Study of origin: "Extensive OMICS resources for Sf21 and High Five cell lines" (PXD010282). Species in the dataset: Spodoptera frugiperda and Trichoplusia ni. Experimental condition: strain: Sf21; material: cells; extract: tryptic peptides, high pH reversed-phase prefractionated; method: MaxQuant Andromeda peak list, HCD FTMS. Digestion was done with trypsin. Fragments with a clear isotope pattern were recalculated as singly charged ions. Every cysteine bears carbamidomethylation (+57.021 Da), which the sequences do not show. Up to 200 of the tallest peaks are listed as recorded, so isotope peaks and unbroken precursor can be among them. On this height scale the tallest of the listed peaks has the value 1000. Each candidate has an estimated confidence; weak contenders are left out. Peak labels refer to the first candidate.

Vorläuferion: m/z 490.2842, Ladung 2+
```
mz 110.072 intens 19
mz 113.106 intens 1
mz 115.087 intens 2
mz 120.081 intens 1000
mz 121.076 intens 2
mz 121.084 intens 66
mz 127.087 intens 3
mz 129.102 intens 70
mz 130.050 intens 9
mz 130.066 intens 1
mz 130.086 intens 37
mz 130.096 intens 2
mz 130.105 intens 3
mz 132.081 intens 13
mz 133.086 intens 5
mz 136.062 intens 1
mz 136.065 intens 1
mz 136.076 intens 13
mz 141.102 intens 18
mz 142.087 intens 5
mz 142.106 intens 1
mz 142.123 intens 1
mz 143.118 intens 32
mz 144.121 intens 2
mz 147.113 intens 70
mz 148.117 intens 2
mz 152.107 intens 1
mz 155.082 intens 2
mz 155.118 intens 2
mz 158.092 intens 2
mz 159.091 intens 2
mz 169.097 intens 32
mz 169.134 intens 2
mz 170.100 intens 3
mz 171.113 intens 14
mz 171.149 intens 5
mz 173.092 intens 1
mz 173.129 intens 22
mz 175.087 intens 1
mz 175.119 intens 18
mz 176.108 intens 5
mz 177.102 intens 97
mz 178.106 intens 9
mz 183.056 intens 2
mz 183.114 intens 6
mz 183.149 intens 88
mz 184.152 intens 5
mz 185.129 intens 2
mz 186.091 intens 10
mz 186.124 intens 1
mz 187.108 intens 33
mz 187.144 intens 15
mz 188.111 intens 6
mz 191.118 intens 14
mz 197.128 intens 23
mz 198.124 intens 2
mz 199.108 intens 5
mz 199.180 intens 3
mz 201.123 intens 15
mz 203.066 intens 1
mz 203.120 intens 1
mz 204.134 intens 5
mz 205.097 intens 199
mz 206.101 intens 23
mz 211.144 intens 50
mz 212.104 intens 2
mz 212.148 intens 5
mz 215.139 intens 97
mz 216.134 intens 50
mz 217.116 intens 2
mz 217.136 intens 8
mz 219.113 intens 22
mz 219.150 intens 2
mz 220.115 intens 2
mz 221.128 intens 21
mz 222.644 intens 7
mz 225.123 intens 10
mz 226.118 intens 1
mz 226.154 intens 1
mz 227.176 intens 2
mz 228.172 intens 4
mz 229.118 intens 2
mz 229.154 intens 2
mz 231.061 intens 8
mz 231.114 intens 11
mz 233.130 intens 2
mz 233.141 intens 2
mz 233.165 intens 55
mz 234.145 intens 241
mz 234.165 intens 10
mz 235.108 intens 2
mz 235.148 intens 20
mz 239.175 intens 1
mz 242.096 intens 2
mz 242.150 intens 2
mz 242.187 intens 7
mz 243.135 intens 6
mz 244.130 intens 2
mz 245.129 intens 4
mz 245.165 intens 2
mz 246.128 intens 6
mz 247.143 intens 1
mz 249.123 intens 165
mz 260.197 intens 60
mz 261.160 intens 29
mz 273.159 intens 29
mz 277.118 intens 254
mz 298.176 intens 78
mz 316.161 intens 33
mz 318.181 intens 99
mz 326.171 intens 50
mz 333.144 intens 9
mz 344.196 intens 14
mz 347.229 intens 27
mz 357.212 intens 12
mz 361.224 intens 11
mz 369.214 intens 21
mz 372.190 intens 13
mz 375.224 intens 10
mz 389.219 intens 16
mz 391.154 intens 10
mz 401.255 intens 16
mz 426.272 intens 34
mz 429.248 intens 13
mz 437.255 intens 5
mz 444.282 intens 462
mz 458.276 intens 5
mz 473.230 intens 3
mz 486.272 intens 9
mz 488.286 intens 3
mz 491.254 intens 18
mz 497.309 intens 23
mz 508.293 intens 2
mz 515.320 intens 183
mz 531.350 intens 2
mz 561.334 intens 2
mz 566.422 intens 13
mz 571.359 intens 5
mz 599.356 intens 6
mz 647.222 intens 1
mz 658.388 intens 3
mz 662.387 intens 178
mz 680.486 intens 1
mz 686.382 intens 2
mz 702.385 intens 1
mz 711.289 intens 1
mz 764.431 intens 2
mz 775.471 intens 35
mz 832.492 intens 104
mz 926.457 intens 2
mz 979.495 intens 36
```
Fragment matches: 120.08 imm F; 121.08 imm F iso1; 129.10 y(1)-H2O+; 130.09 y(1)-NH3+; 141.10 internal AP-CO; 142.11 internal AP-CO iso1; 143.12 internal GL-CO; 144.12 internal GL-CO iso1; 147.11 y(1)+; 148.12 y(1)+ iso1; 169.10 internal AP; 170.10 internal AP iso1; 171.11 internal GL; 173.13 internal IS-CO; 177.10 a(2)+; 178.11 a(2)+ iso1; 183.11 internal IS-H2O; 183.15 internal PI-CO; 184.15 internal PI-CO iso1; 191.12 internal FA-CO; 201.12 internal IS; 205.10 b(2)+; 206.10 b(2)+ iso1; 211.14 internal PI; 212.15 internal PI iso1; 216.13 y(2)-H2O+; 217.12 y(2)-NH3+; 217.14 y(2)-H2O+ iso1; 219.11 internal FA; 220.12 internal FA iso1; 222.64 y(4)++; 233.17 internal LF-CO; 234.15 y(2)+; 234.17 internal LF-CO iso1; 235.15 y(2)+ iso1; 261.16 internal LF; 298.18 internal PIS; 318.18 b(3)+; 347.23 y(3)+; 369.21 internal APIS; 389.22 internal GLFA; 426.27 y(4)-H2O+; 429.25 internal LFAP; 444.28 y(4)+; 497.31 y(5)-H2O+; 515.32 y(5)+; 662.39 y(6)+; 775.47 y(7)+; 832.49 y(8)+
Best match: FGLFAPISK
P(correct): 99%
Molecular formula: C49H74N10O11 | Cleavages seen: 8 of 8 | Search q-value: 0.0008